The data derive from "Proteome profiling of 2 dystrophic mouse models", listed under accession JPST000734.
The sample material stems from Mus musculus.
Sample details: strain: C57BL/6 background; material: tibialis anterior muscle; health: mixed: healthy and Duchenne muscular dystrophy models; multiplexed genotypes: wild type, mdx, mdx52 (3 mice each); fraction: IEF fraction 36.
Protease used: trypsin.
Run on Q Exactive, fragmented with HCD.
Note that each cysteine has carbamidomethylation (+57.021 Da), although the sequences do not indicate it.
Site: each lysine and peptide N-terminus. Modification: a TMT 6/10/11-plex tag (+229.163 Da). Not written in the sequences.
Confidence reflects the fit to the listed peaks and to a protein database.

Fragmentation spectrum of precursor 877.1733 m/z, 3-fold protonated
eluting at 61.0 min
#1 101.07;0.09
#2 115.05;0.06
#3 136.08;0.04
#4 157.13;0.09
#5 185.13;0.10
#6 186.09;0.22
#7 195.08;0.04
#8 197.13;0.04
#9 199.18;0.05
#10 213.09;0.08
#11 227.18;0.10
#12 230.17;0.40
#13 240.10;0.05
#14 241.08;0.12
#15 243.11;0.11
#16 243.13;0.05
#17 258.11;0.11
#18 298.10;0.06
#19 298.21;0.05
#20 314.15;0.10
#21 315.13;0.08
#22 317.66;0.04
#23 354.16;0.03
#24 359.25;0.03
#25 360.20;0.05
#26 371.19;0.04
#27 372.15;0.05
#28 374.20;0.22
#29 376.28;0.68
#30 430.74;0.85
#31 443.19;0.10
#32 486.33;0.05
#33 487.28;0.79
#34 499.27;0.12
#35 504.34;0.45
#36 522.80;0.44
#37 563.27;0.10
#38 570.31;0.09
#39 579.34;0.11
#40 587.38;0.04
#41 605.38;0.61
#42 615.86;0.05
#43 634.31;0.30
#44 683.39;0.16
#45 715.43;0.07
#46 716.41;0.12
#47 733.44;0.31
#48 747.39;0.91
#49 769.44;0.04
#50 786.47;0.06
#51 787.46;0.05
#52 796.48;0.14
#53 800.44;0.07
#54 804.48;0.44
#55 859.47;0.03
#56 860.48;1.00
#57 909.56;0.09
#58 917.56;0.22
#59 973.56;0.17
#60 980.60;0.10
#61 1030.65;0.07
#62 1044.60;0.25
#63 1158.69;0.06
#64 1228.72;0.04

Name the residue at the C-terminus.
K, lysine.

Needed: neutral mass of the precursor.
2628.498 Da; that is (m/z − 1.00728) times 3.

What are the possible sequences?
M(ox)ADAIILAIAGGQELLAQTQK (very strong, 99%)

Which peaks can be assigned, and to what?
101.07 [immonium Q], 115.05 [int(GG)], 157.13 [int(AI-CO)], 185.13 [int(AI)], 186.09 [int(GQ)], 199.18 [int(II-CO)], 227.18 [int(II)], 230.17 [tag ion], 240.10 [int(QE-H2O)], 243.11 [int(GGQ)], 243.13 [int(EL)], 258.11 [int(QE)], 298.21 [int(AII)], 314.15 [int(AGGQ)], 315.13 [int(GQE)], 359.25 [y1-NH3], 371.19 [int(QEL)], 372.15 [int(GGQE)], 376.28 [y1], 486.33 [y2-H2O], 499.27 [b3-CH4SO], 504.34 [y2], 563.27 [b3], 570.31 [b4-CH4SO], 587.38 [y3-H2O], 605.38 [y3], 634.31 [b4], 683.39 [b5-CH4SO], 715.43 [y4-H2O], 716.41 [y4-NH3], 733.44 [y4], 747.39 [b5], 786.47 [y5-H2O], 787.46 [y5-NH3], 796.48 [b6-CH4SO], 804.48 [y5], 860.48 [b6], 909.56 [b7-CH4SO], 917.56 [y6], 973.56 [b7], 980.60 [b8-CH4SO], 1030.65 [y7], 1044.60 [b8], 1228.72 [b10]